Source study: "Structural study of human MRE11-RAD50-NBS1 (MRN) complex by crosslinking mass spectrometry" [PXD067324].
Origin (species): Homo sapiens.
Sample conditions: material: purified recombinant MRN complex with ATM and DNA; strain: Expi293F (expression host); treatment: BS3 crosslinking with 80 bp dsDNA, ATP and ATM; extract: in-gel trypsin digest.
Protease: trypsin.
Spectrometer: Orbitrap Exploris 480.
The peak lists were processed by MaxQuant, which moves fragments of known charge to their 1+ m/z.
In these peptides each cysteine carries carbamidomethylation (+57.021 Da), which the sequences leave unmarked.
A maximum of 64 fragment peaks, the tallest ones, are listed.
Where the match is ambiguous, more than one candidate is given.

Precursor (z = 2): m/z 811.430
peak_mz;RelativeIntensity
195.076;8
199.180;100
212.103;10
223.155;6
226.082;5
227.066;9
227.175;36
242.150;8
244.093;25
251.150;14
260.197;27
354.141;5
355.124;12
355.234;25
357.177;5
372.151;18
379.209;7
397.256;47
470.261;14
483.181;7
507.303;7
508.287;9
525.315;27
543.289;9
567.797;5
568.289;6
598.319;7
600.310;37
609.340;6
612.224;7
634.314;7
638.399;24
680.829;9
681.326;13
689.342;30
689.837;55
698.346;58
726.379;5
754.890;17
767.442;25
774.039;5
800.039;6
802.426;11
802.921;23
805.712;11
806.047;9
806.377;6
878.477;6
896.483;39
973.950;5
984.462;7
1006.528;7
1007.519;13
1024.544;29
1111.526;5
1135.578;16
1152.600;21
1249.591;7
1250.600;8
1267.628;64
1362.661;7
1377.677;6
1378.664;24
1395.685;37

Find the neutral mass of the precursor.
1620.845 Da, which is the difference m/z − 1.00728 multiplied by 2.

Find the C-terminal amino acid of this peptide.
Lysine, i.e. K.

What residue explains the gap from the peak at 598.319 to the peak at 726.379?
A residue mass of 128.059, that of glutamine (Q), matches the observed gap of 128.060.

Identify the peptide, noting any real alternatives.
{"LIQDQQEQ(+0.98)IQHLK": "near certain, 99%"}

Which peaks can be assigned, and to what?
199.180: a2+ | 223.155: internal HL-CO | 227.175: b2+ | 242.150: internal IQ | 244.093: internal QD | 251.150: internal HL | 260.197: y2+ | 355.234: b3+ | 357.177: internal IQD | 372.151: internal QDQ | 379.209: internal IQH | 397.256: y3+ | 470.261: b4+ | 507.303: y4-H2O+ | 508.287: y4-NH3+ | 525.315: y4+ | 567.797: y9-H2O++ | 568.289: y9-NH3++ | 598.319: b5+ | 634.314: y10++ | 638.399: y5+ | 689.342: y11-H2O++ | 689.837: y11-NH3++ | 698.346: y11++ | 726.379: b6+ | 754.890: y12++ | 767.442: y6+ | 802.426: p-H2O++ | 802.921: p-NH3++ | 878.477: y7-H2O+ | 896.483: y7+ | 984.462: b8+ | 1006.528: y8-H2O+ | 1007.519: y8-NH3+ | 1024.544: y8+ | 1135.578: y9-NH3+ | 1152.600: y9+ | 1250.600: y10-NH3+ | 1267.628: y10+ | 1362.661: b11+ | 1377.677: y11-H2O+ | 1378.664: y11-NH3+ | 1395.685: y11+